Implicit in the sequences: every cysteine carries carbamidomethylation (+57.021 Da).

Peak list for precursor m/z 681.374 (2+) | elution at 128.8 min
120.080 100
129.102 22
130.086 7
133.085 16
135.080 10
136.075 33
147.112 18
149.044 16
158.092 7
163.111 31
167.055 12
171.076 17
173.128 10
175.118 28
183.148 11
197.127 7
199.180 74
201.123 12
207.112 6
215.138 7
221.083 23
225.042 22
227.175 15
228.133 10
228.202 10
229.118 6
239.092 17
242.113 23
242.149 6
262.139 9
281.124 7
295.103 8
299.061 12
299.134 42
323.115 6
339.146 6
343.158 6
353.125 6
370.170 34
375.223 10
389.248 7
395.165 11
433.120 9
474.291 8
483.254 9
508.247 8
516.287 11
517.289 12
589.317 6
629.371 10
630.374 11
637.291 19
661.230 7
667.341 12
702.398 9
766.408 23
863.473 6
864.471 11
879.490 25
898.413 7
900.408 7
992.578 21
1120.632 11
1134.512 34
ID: (ac)-GAAGALLVYDITR
Probability: 85%
Alternative assignments: other (confidence 15%)
Monoisotopic mass: 1360.7351 Da
Intensity explained: 30%
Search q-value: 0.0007
Neutral mass: 1360.733 Da
Order not fixed by the main ion series: G1-A2, Y9-D10, I11-T12
Matched peaks: 136.075 = imm. Y | 158.092 = y1-NH3+ | 171.076 = b2+ | 175.118 = y1+ | 242.113 = b3+ | 242.149 = GAL internal | 281.124 = b4-H2O+ | 299.134 = b4+ | 370.170 = b5+ | 389.248 = y3+ | 483.254 = b6+ | 667.341 = y5+ | 766.408 = y6+ | 879.490 = y7+ | 992.578 = y8+ | 1120.632 = y10+

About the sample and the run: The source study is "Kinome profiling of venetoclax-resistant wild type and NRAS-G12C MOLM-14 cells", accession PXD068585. Sample species: Homo sapiens. The protease used was trypsin. Setup: Q Exactive HF, HCD.